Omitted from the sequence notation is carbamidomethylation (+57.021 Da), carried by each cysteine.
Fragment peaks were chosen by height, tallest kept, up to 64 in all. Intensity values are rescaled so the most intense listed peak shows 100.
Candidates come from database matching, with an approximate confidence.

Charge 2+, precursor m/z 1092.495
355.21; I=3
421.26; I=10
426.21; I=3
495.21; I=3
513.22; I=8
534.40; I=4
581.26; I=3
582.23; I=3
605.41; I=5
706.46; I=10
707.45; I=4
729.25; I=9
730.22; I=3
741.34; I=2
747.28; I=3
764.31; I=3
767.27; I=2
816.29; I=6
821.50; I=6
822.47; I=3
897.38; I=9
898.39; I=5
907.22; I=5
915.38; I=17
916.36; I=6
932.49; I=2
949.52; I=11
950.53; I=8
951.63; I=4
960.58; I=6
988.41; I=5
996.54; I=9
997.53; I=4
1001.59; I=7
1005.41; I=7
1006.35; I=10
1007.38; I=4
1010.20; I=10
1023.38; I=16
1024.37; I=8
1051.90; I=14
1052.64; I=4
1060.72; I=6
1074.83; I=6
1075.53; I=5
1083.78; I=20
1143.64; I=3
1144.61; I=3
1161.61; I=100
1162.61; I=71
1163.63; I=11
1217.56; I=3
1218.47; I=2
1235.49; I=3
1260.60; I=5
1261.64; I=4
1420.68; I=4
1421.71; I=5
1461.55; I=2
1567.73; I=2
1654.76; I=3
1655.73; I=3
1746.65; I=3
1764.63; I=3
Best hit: QQN[Deamidated]ASSM[Oxidation]CVPDQDTAIRVF
Conf.: about even, 55%
Alternatives: QQ[Deamidated]NASSM[Oxidation]CVPDQDTAIRVF - about even, 45%
Measured neutral mass: 2182.975 Da
Peak labels, assuming the first:
mz,ion
355.21,b3-NH3
421.26,y3
426.21,b4-NH3
513.22,b5-NH3
534.40,y4
581.26,y10^2
605.41,y5
706.46,y6
707.45,y6 isotope
747.28,b7-NH3
764.31,b7
821.50,y7
822.47,y7 isotope
932.49,y8-NH3
949.52,y8
950.53,y8 isotope
1005.41,b9-H2O
1006.35,b9-NH3
1007.38,b9-NH3 isotope
1010.20,b18^2
1023.38,b9
1024.37,b9 isotope
1083.78,precursor-H2O^2
1143.64,y10-H2O
1144.61,y10-NH3
1161.61,y10
1162.61,y10 isotope
1217.56,b11-H2O
1235.49,b11
1260.60,y11
1261.64,y11 isotope
1420.68,y12
1461.55,b13-NH3
1567.73,y13
1654.76,y14
1655.73,y14 isotope
1746.65,b16-NH3

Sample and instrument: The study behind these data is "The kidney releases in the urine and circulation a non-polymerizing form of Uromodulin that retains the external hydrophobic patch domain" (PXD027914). Taxon: Homo sapiens. Experimental condition: method: Orbitrap Fusion Lumos, chymotrypsin digest, CID. Cleaved with chymotrypsin. Fragmentation used: CID. Fragment m/z values are accurate only to about 0.5.